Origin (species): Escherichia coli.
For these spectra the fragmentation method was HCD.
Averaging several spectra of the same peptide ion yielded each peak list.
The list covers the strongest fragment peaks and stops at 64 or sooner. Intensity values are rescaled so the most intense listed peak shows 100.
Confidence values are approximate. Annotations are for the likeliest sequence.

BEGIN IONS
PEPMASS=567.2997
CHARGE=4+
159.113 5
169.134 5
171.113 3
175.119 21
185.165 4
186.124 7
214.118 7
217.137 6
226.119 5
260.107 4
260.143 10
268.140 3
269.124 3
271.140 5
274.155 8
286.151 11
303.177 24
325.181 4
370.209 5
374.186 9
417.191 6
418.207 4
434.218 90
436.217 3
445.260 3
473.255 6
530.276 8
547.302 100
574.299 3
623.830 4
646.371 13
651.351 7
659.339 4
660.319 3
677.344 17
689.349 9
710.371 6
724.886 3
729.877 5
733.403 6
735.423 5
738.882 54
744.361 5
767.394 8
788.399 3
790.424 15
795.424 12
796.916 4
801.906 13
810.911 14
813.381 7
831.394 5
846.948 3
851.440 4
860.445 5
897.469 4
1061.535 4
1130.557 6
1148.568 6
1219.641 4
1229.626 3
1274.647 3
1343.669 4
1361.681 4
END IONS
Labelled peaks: internal-IG at 171.11, y1 at 175.12, internal-NV-CO at 186.12, internal-NV at 214.12, internal-MQ at 260.11, b2 at 260.14, internal-NVG at 271.14, y4++ at 274.16, y2-NH3 at 286.15, y2 at 303.18, b3 at 374.19, y3-NH3 at 417.19, internal-NVGF at 418.21, y3 at 434.22, a4 at 445.26, b4 at 473.26, b5 at 530.28, y4 at 547.30, b11++ at 623.83, y5 at 646.37, b6-H2O at 659.34, b6-NH3 at 660.32, b6 at 677.34, b12++ at 689.35, y12++ at 710.37, b13-H2O++ at 729.88, y6 at 733.40, b13++ at 738.88, b14++ at 767.39, b7 at 790.42, y14++ at 795.42, b15-H2O++ at 801.91, b15++ at 810.91, b16-H2O++ at 851.44, b16++ at 860.45, y16++ at 897.47, b11-NH3 at 1229.63
First choice: MKNVGFIGWRGMVGSVLMQR
Confidence: 0.99
Calculated monoisotopic mass: 2265.1697 Da
Bonds covered: 16 of 19
Organism: Escherichia coli